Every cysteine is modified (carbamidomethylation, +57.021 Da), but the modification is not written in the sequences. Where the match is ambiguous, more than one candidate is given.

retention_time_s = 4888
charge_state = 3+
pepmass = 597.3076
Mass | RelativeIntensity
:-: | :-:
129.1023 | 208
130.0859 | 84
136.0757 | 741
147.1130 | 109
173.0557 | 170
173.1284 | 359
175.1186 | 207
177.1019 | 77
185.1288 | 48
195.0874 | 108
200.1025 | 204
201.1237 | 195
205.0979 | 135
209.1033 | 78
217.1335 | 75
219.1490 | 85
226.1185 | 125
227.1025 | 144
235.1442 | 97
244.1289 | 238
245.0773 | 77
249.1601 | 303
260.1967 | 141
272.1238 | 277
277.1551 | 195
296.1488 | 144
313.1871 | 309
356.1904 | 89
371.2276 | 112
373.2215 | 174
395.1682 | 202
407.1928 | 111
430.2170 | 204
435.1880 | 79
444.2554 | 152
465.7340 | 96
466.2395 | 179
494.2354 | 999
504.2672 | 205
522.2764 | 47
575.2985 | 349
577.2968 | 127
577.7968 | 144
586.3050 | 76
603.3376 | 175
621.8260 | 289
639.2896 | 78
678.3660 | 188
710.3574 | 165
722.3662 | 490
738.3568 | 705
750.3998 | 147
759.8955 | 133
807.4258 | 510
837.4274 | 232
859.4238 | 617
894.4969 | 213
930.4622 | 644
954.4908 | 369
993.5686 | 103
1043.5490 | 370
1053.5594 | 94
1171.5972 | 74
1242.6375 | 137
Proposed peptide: N[+0.9840]GVYLAQLAHFMAPTR
P(correct): 0.95
Chemical formula: C81H124N22O22S; Backbone bonds with an ion: 13 of 15; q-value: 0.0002; Taxon: Dreissena polymorpha; Precursor neutral mass: 1788.901 Da
Fragment matches:
136.0757 → immonium Y
930.4622 → y8
859.4238 → y7
722.3662 → y6
1043.5490 → y9
575.2985 → y5
313.1871 → int. LAQ
249.1601 → int. YL-28
621.8260 → y11^2
272.1238 → b3
244.1289 → a3
175.1186 → y1
200.1025 → int. AQ
430.2170 → y7^2
277.1551 → int. YL
678.3660 → y12^2
373.2215 → y3
173.0557 → b2
444.2554 → y4
577.7968 → y10-17^2
1242.6375 → y11
759.8955 → y13^2
577.2968 → y10-18^2
407.1928 → a4
465.7340 → y8^2
356.1904 → y3-17
435.1880 → b4
209.1033 → int. AH
586.3050 → y10^2
1171.5972 → y10
185.1288 → int. LA
522.2764 → y9^2

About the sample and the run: Sample species: Dreissena polymorpha. For digestion, trypsin was used. The experiment used Q Exactive as its mass spectrometer.